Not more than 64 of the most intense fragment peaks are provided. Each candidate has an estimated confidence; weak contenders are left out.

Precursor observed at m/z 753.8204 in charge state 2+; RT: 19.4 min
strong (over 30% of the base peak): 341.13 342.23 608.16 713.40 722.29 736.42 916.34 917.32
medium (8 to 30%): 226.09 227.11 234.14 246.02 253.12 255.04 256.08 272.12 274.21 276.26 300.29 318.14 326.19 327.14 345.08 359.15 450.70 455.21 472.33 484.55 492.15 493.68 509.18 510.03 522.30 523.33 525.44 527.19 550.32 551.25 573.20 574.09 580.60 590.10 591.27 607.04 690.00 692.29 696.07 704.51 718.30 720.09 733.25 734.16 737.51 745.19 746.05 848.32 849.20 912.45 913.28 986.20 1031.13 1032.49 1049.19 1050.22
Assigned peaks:
m/z 246.02: a3+
m/z 274.21: b3+
m/z 327.14: b4-H2O+
m/z 345.08: b4+
m/z 525.44: y8++
m/z 692.29: b7-H2O+
m/z 912.45: y7+
Putative peptide: EGSAIHDTMNM(+15.99)ER (confidence 55%); or EGSAIHDTM(+15.99)NMER (confidence 40%)
Too few site-determining ions to place the modification firmly.
Source protein: UDP-glucose 6-dehydrogenase TuaD (tuaD, O32271)
Residues: 156-168
Taxon: Bacillus subtilis
Measured neutral mass: 1505.626 Da

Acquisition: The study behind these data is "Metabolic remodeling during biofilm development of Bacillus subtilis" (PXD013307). In terms of species, the sample is from Bacillus subtilis subsp. subtilis NCIB 3610 = ATCC 6051 = DSM 10. Sample conditions: strain: NCIB 3610; material: pellicle biofilm cells; time: 32 h. Cleaved with trypsin. Fragmentation mode: HCD. Fragment m/z values are accurate only to about 0.5.